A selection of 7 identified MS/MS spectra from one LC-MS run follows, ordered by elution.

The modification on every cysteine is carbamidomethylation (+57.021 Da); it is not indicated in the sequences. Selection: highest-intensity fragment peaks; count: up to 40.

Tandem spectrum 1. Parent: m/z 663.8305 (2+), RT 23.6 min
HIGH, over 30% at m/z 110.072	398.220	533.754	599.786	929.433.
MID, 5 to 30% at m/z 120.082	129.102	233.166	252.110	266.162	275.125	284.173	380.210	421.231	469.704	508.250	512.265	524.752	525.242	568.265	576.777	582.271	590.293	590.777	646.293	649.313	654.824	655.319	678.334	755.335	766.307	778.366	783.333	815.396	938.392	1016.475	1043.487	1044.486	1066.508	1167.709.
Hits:
* FIHNHEQHHK	0.99
Matched intensity: 79%
Cleavages seen: 9 of 9
Organism: Homo sapiens
Residues whose order the peaks leave open: none
Fragment matches: 110.072 imm(H), 120.082 imm(F), 129.102 y1-H2O, 233.166 a2, 252.110 internal-HN, 266.162 y2-H2O, 275.125 internal-HH, 284.173 y2, 380.210 b3-H2O, 398.220 b3, 421.231 y3, 512.265 b4, 524.752 y8-H2O++, 525.242 y8-NH3++, 533.754 y8++, 582.271 b9-NH3++, 590.293 y9++, 590.777 b9++, 654.824 precursor-H2O++, 655.319 precursor-NH3++, 678.334 y5, 778.366 b6, 815.396 y6, 929.433 y7, 1043.487 b8, 1066.508 y8

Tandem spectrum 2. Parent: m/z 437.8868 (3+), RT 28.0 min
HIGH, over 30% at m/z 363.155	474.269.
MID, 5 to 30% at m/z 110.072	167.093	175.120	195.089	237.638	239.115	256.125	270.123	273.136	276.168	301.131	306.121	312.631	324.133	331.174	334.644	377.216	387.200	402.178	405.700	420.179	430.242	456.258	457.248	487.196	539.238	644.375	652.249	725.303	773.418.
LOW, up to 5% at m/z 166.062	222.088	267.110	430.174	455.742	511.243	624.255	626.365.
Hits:
* THYHEGLPTTR	0.99
Matched intensity: 79%
Cleavages seen: 9 of 10
Organism: Homo sapiens
Residues whose order the peaks leave open: T1-H2
Fragment matches: 110.072 imm(H), 175.120 y1, 237.638 y4++, 239.115 b2, 267.110 internal-HE, 270.123 b4++, 273.136 internal-HY-CO, 276.168 y2, 301.131 internal-HY, 306.121 internal-HEG-H2O, 324.133 internal-HEG, 334.644 b5++, 363.155 b6++, 377.216 y3, 402.178 b3, 430.174 internal-YHE, 455.742 y8++, 456.258 y4-H2O, 474.269 y4, 487.196 internal-YHEG, 511.243 a4, 539.238 b4, 626.365 y6-H2O, 644.375 y6, 725.303 b6, 773.418 y7

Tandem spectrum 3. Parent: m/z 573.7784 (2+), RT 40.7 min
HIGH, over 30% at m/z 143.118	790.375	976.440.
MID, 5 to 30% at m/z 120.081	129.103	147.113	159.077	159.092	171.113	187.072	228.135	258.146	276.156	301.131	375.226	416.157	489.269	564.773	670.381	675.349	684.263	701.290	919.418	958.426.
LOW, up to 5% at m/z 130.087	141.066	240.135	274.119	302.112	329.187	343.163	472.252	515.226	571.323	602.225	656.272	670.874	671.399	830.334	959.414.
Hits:
* GLGEDWNVEK	0.99
Matched intensity: 89%
Cleavages seen: 8 of 9
Organism: Homo sapiens
Residues whose order the peaks leave open: G1-L2
Fragment matches: 129.103 y1-H2O, 130.087 y1-NH3, 143.118 a2, 147.113 y1, 159.077 internal-GE-CO, 159.092 imm(W), 171.113 b2, 187.072 internal-GE, 228.135 b3, 258.146 y2-H2O, 274.119 internal-DW-CO, 276.156 y2, 301.131 internal-WN, 302.112 internal-DW, 343.163 internal-NVE, 375.226 y3, 416.157 internal-DWN, 489.269 y4, 515.226 internal-DWNV, 564.773 precursor-H2O++, 675.349 y5, 790.375 y6, 919.418 y7, 958.426 y8-H2O, 959.414 y8-NH3, 976.440 y8

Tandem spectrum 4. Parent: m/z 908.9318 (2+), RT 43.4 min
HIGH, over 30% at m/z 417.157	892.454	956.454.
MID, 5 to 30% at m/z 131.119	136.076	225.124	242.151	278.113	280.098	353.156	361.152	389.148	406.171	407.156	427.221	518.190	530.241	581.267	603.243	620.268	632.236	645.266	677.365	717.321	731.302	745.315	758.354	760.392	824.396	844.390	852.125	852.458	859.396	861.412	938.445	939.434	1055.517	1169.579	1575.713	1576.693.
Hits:
* IQGGYENVPTIDIHM[Oxidation]N	0.99
Matched intensity: 78%
Cleavages seen: 10 of 15
Organism: Homo sapiens
Residues whose order the peaks leave open: I1-Q2, G3-E6, M15-N16
Fragment matches: 136.076 imm(Y), 225.124 b2-NH3, 242.151 b2, 278.113 internal-GGY, 280.098 y2, 353.156 y3-CH4SO, 389.148 internal-YEN-H2O, 406.171 internal-QGGY, 407.156 internal-YEN, 417.157 y3, 427.221 internal-PTID, 530.241 y4, 581.267 y5-CH4SO, 645.266 y5, 677.365 internal-PTIDIH, 745.315 b7-NH3, 758.354 y6, 844.390 b8-NH3, 859.396 y7, 861.412 b8, 892.454 y8-CH4SO, 938.445 y8-H2O, 939.434 y8-NH3, 956.454 y8, 1055.517 y9, 1169.579 y10, 1575.713 y14

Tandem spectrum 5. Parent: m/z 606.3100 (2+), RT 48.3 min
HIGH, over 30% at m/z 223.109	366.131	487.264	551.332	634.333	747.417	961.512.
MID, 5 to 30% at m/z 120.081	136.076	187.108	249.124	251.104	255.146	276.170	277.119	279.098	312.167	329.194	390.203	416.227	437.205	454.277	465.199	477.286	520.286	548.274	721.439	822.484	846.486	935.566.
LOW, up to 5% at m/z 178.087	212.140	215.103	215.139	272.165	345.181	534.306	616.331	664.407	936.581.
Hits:
* SYDVLFASGPR	0.99
Matched intensity: 68%
Cleavages seen: 7 of 10
Organism: Homo sapiens
Residues whose order the peaks leave open: S1-Y2, G9-R11
Fragment matches: 120.081 imm(F), 136.076 imm(Y), 187.108 internal-DV-CO, 215.103 internal-DV, 223.109 a2, 251.104 b2, 255.146 y2-NH3, 279.098 internal-YD, 312.167 y3-NH3, 329.194 y3, 366.131 b3, 416.227 y4, 437.205 a4, 465.199 b4, 487.264 y5, 634.333 y6, 747.417 y7, 846.486 y8, 961.512 y9

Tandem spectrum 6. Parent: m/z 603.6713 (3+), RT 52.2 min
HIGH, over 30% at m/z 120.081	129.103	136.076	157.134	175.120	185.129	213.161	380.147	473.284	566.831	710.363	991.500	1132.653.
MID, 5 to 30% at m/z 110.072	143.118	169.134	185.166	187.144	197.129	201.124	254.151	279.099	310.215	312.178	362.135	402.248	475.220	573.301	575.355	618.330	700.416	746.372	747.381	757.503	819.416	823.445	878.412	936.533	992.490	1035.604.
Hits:
* LAYDTLPVLIHGNGPTK	0.90
Matched intensity: 49%
Cleavages seen: 7 of 16
Organism: Homo sapiens
Residues whose order the peaks leave open: L1-A2, Y3-L6, G12-K17
Fragment matches: 110.072 imm(H), 129.103 y1-H2O, 136.076 imm(Y), 157.134 a2, 185.129 b2, 310.215 internal-LPV, 362.135 internal-YDT-H2O, 380.147 internal-YDT, 566.831 y11++, 573.301 y6, 710.363 y7, 823.445 y8, 936.533 y9, 1035.604 y10, 1132.653 y11

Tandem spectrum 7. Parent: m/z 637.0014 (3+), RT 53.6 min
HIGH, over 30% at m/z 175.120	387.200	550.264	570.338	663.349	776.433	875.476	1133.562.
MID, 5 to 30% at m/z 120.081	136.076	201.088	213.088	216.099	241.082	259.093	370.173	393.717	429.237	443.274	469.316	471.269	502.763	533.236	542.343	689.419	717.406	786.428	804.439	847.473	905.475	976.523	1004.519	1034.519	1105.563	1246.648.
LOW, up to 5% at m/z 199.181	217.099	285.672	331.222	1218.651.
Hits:
* RSQVVFSAEELIYPDR	0.99
Matched intensity: 94%
Cleavages seen: 11 of 15
Organism: Homo sapiens
Residues whose order the peaks leave open: R1-V4, P14-D15
Fragment matches: 120.081 imm(F), 136.076 imm(Y), 175.120 y1, 201.088 internal-AE, 213.088 internal-PD, 216.099 internal-SQ, 241.082 internal-EE-H2O, 259.093 internal-EE, 285.672 b5++, 370.173 y3-NH3, 387.200 y3, 393.717 b7-H2O++, 429.237 b8-H2O++, 443.274 a4, 471.269 b4, 502.763 b9++, 533.236 y4-NH3, 542.343 a5, 550.264 y4, 570.338 b5, 663.349 y5, 717.406 b6, 776.433 y6, 786.428 b7-H2O, 804.439 b7, 875.476 b8, 905.475 y7, 976.523 a9, 1004.519 b9, 1034.519 y8, 1105.563 y9, 1133.562 b10, 1218.651 a11, 1246.648 b11

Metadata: Source species: Homo sapiens. MS2 fragmentation method: HCD.